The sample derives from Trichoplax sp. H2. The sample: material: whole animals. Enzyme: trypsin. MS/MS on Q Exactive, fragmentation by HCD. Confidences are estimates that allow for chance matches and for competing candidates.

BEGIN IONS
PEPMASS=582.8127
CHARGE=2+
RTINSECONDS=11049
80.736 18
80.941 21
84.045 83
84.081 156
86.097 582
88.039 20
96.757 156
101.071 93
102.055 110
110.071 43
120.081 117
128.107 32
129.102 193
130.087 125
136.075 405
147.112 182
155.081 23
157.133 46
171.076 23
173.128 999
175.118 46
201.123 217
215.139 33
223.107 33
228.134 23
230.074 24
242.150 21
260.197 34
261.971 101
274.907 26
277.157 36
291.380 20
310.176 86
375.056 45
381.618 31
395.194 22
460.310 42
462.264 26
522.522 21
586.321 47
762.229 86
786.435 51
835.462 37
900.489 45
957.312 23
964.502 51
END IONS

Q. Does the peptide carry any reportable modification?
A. Yes, the peptide bears oxidation on M5.

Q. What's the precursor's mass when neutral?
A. 1163.611 Da, where the mass equals 2 times (m/z − 1.00728).

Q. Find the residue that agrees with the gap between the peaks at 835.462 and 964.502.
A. Observed difference: 129.040. Matching residue: glutamate (E). Residue mass: 129.043.

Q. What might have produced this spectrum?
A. SIEEM[Oxidation]VSLLK
Match confidence: 99%

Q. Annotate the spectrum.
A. imm E-H2O at 84.045, imm K-NH3 at 84.081, imm L/I at 86.097, imm E at 102.055, y1-H2O at 129.102, y1-NH3 at 130.087, y1 at 147.112, a2 at 173.128, b2 at 201.123, y2 at 260.197, y4 at 460.310, y7 at 835.462, y8 at 964.502